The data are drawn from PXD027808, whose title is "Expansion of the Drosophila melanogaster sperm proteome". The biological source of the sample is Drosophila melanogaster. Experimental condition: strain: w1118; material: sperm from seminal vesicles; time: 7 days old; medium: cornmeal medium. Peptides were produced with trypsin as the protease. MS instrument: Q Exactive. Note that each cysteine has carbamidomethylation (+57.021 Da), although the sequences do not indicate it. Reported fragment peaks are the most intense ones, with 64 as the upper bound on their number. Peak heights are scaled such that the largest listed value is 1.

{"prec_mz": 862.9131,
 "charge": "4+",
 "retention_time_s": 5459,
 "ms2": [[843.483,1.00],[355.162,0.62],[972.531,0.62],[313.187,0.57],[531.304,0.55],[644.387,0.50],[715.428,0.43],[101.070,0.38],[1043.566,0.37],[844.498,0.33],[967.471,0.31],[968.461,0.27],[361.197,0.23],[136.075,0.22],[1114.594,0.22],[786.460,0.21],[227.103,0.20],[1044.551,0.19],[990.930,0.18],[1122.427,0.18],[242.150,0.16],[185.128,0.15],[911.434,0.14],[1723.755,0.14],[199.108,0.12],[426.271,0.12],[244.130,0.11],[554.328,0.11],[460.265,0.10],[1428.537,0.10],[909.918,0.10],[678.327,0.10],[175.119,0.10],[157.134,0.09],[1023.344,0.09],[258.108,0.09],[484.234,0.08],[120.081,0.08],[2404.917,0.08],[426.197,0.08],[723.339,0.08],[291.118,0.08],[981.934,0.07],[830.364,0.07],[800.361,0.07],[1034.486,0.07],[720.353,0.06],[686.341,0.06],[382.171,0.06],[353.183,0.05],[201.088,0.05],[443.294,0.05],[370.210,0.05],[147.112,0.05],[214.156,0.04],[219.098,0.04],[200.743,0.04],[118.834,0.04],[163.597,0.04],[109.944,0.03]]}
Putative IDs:
1) ALQLQGMYEVHVDSMDYPEQAAEGAALAVWR, confident, 99%
Mods: none
Mass error: +0.2 ppm
Protein: Cytosol aminopeptidase (loopin-1, Q7K2S9)
Organism: Drosophila melanogaster
Observed mass: 3447.623 Da
Assignments:
ion	m/z
immonium Q	101.070
immonium Y	136.075
a(2)	157.134
y(1)	175.119
b(2)	185.128
internal PE-CO	199.108
internal AE	201.088
internal LQ-CO	214.156
internal PE	227.103
internal LQ	242.150
internal EQ	258.108
b(3)	313.187
internal PEQ	355.162
y(2)	361.197
internal QLQ	370.210
internal PEQA	426.197
b(4)	426.271
y(3)	460.265
y(4)	531.304
b(5)	554.328
y(5)	644.387
y(6)	715.428
y(7)	786.460
y(8)	843.483
y(9)	972.531
b(17)-H2O++	981.934
b(9)	1034.486
y(10)	1043.566
y(11)	1114.594